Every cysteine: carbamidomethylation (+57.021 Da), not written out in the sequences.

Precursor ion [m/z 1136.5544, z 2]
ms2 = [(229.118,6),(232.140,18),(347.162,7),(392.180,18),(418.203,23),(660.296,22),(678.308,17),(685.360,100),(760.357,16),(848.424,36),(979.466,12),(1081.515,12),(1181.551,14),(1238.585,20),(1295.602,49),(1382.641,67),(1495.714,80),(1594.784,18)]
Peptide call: no peptide assigned
Precursor neutral mass: 2271.094 Da

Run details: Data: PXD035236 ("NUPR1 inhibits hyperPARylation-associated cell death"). Organism(s): Homo sapiens. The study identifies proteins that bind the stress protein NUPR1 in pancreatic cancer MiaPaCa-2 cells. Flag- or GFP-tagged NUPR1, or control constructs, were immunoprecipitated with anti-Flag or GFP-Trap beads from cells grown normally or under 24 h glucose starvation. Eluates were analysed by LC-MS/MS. Experimental condition: strain: MiaPaCa-2; material: cell lysate immunoprecipitate; genotype: Flag-NUPR1 overexpression; treatment: control (complete DMEM); time: 24 h; extract: anti-Flag immunoprecipitation. Digestion protease: trypsin. MS/MS on Q Exactive Plus, fragmentation by HCD.